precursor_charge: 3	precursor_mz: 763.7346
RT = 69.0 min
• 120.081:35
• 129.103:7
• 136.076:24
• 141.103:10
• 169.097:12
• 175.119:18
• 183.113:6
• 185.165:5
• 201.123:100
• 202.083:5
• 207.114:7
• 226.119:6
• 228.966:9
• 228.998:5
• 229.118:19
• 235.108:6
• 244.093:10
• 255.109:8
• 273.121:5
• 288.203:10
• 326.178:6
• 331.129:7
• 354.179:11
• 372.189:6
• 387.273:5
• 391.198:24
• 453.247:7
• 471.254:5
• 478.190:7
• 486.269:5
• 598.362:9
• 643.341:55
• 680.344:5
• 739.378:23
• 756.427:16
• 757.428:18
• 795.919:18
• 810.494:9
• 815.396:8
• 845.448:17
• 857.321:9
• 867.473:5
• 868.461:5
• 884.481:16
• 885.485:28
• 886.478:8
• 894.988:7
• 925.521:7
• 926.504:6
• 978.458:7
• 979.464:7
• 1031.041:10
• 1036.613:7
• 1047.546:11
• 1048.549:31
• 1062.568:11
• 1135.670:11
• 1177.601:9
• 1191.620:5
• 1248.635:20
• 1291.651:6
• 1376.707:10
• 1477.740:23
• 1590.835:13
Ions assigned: imm F = 120.081, imm Y = 136.076, y1 = 175.119, a2 = 201.123, b2 = 229.118, internal GGGT = 273.121, y2 = 288.203, y3 = 387.273, y11-NH3^2 = 680.344, y12^2 = 739.378, y13^2 = 795.919, y6 = 810.494, y14^2 = 845.448, y15-NH3^2 = 886.478, y15^2 = 894.988, y7 = 925.521, y19^2 = 1031.041, y8 = 1062.568, y9 = 1191.620, y10 = 1248.635, y11 = 1376.707, y12 = 1477.740, y13 = 1590.835
Plausible peptides: {"DLGGGTVVITQGEHDYFIVLR": "almost certain"}
Mods: none; Molecular formula: C103H161N27O32; Calculated mass: 2288.1801 Da; Error: +0.8 ppm; Matched intensity: 48%; Bonds covered: 14 of 20; Neutral mass: 2288.182 Da

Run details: Conditions of this sample: organism: Metallosphaera javensis; material: whole cells; treatment: none (host monoculture). The proteins underwent trypsin digestion. The instrument in this experiment was Orbitrap Exploris 480; ions were fragmented by HCD.